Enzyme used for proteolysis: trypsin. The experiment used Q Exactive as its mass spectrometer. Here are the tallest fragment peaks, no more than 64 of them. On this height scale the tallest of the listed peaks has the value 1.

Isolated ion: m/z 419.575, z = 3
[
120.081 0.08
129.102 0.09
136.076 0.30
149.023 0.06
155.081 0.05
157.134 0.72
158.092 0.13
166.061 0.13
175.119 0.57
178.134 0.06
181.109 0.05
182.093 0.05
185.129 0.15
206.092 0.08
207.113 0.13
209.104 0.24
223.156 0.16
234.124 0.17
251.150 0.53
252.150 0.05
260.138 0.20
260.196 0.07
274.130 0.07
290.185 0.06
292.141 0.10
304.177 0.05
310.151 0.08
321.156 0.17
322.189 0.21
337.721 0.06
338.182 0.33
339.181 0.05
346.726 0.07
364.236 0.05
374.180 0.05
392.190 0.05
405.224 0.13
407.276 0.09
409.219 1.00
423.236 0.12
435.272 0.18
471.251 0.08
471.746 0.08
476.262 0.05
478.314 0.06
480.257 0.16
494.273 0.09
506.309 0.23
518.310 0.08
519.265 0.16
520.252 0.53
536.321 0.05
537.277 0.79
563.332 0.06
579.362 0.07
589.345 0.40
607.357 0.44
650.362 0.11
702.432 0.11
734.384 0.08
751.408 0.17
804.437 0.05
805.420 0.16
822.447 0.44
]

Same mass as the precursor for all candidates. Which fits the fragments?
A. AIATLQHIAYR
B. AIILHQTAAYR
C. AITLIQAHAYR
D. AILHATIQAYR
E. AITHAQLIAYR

D
Compare the matched b and y ions: 4 for A, 5 for B, 4 for C, 12 for D and 6 for E.

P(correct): 0.99
Identified fragments:
* 175.119 = y1
* 338.182 = y2
* 409.219 = y3
* 537.277 = y4
* 650.362 = y5
* 751.408 = y6
* 822.447 = y7
* 480.257 = y8^2+
* 185.129 = b2
* 435.272 = b4
* 506.309 = b5
* 607.357 = b6
* 158.092 = y1-17
* 321.156 = y2-17
* 392.190 = y3-17
* 519.265 = y4-18
* 520.252 = y4-17
* 734.384 = y6-17
* 804.437 = y7-18
* 805.420 = y7-17
* 471.251 = y8-18^2+
* 471.746 = y8-17^2+
* 589.345 = b6-18
* 702.432 = b7-18
* 157.134 = a2
* 407.276 = a4
* 478.314 = a5
* 579.362 = a6
* 181.109 = internal-HA-28
* 209.104 = internal-HA
* 223.156 = internal-LH-28
* 251.150 = internal-LH
* 292.141 = internal-HAT-18
* 310.151 = internal-HAT
* 322.189 = internal-LHA
* 364.236 = internal-ILH
* 423.236 = internal-LHAT
* 136.076 = imm. Y
* 252.150 = internal-LH M+1
* 339.181 = y2 M+1